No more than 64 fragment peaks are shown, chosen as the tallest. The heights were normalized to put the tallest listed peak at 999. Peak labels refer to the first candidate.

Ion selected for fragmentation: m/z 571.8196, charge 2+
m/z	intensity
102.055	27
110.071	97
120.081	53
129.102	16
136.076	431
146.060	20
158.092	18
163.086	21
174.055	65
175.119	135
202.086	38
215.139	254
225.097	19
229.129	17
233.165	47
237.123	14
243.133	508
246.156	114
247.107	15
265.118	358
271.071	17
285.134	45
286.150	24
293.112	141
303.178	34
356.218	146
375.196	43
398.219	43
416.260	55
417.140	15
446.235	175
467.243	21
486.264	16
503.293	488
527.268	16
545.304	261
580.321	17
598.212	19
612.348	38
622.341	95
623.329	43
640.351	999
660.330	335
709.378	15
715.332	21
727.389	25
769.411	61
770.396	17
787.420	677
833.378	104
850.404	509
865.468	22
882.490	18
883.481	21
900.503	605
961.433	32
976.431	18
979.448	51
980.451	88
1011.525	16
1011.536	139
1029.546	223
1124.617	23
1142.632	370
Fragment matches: 640.35 is b5, 787.42 is y6, 900.50 is y7, 243.13 is b2, 1142.63 is prec, 215.14 is a2, 1029.55 is y8, 356.22 is b3, 1011.54 is y8-H2O, 175.12 is y1, 110.07 is H immonium, 769.41 is y6-H2O, 416.26 is y3, 120.08 is F immonium, 285.13 is internal-FH, 623.33 is y5-NH3, 398.22 is internal-LFH, 612.35 is a5, 303.18 is y2, 102.06 is E immonium, 286.15 is y2-NH3, 883.48 is y7-NH3, 225.10 is internal-HS, 158.09 is y1-NH3, 882.49 is y7-H2O, 770.40 is y6-NH3, 486.26 is y4-NH3
Ranking:
  LELFHSIQR [very high]
Molecular formula: C52H83N15O14
Error: +0.2 ppm
Bond coverage: 7 of 8
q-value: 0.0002

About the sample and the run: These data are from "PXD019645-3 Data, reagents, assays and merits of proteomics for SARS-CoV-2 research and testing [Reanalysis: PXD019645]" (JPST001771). Conditions of this sample: material: cells. The proteins underwent trypsin digestion. Measurements were performed with Orbitrap Fusion Lumos as the instrument.